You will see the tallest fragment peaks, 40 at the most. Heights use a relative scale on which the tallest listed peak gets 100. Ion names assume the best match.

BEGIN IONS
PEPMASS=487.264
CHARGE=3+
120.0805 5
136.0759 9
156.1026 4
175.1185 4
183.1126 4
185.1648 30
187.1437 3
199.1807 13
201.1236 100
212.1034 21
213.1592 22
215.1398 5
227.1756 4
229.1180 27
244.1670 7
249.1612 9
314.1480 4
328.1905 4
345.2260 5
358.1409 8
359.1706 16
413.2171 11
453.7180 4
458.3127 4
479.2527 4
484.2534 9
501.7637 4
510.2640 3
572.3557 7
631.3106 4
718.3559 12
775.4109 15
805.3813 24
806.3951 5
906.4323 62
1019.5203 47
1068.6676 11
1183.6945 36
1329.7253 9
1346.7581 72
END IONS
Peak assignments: 413.2171 [y3+ +HEK], 484.2534 [y4+ +A], 631.3106 [y5+ +F], 718.3559 [y6+ +S], 805.3813 [y7+ +S], 906.4323 [y8+ +T], 453.7180 [y8++], 1019.5203 [y9+ +L], 510.2640 [y9++], 229.1180 [b2+ +DI], 328.1905 [b3+ +V], 201.1236 [a2+], 185.1648 [int. IV-CO], 187.1437 [int. LT-CO], 199.1807 [int. IL-CO], 213.1592 [int. IV], 215.1398 [int. LT], 227.1756 [int. IL], 120.0805 [imm(F)]
Matches:
1) DIVILTSSFAHEK, 99%
PTMs: none; Elemental formula: C66H106N16O21; Source protein: Proteasome assembly chaperone 2 (LOC113499418, A0A7E5W500); Protein positions: 117-129; Neutral mass: 1458.770 Da

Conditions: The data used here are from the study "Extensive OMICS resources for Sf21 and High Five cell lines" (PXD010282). Species listed for the study: Spodoptera frugiperda and Trichoplusia ni. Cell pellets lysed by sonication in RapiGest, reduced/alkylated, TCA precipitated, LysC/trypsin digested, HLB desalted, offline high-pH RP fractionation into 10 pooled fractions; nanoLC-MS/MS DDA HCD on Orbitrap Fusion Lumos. Recorded for this sample: strain: High Five; material: cells; extract: tryptic peptides, high pH reversed-phase prefractionated; method: MaxQuant Andromeda peak list, HCD FTMS. Digestion protease: trypsin. Charge deconvolution was applied to those fragments whose charge was readable.